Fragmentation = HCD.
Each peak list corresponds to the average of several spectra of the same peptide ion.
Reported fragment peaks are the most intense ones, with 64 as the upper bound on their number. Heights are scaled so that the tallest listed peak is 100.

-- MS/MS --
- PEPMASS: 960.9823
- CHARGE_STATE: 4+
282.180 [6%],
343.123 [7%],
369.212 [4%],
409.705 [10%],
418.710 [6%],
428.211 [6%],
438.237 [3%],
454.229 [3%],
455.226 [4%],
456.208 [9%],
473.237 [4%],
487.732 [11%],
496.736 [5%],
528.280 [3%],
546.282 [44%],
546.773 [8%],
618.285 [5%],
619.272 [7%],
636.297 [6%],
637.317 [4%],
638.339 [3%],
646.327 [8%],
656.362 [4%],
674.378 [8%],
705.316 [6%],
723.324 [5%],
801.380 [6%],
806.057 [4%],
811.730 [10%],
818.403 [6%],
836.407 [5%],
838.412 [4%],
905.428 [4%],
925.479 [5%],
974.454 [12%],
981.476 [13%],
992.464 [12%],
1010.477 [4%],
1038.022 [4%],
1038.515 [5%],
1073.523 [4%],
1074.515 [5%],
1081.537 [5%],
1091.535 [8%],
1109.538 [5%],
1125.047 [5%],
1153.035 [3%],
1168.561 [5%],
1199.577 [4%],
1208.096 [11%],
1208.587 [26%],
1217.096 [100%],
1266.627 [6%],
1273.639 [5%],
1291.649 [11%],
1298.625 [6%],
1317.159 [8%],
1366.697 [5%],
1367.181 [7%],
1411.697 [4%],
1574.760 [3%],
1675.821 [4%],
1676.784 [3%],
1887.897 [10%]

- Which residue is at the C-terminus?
  Lysine, symbol K.

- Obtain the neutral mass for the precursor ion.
  Multiplying (m/z − 1.00728) by 4 gives a neutral mass of 3839.900 Da.

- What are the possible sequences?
  QSSGLYSLSSVVTVPSSSLGTQTYIC(cam)NVNHKPSNTK
Probability: 0.99

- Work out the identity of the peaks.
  [(546.282, "y5+"), (674.378, "y6+"), (925.479, "y8+"), (1298.625, "y11+"), (1411.697, "y12+"), (1574.760, "y13+"), (1675.821, "y14+"), (838.412, "y14++"), (981.476, "y17++"), (1038.022, "y18++"), (1081.537, "y19++"), (1125.047, "y20++"), (1168.561, "y21++"), (1217.096, "y22++"), (811.730, "y22+++"), (1266.627, "y23++"), (1317.159, "y24++"), (1366.697, "y25++"), (473.237, "b5+"), (636.297, "b6+"), (723.324, "b7+"), (836.407, "b8+"), (1010.477, "b10+"), (1109.538, "b11+"), (1208.587, "b12+"), (528.280, "y5-H2O+"), (656.362, "y6-H2O+"), (454.229, "y8-H2O++"), (1887.897, "y16-NH3+"), (1208.096, "y22-H2O++"), (343.123, "b4-NH3+"), (455.226, "b5-H2O+"), (456.208, "b5-NH3+"), (618.285, "b6-H2O+"), (619.272, "b6-NH3+"), (705.316, "b7-H2O+"), (818.403, "b8-H2O+"), (905.428, "b9-H2O+"), (992.464, "b10-H2O+"), (1091.535, "b11-H2O+"), (1291.649, "b13-H2O+"), (1038.515, "y18++ 13C"), (1367.181, "y25++ 13C")]

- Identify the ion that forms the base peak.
  You are looking at y22++ at m/z 1217.096, which corresponds to the last 22 residues (PSSSLGTQTYICNVNHKPSNTK), charge 2+.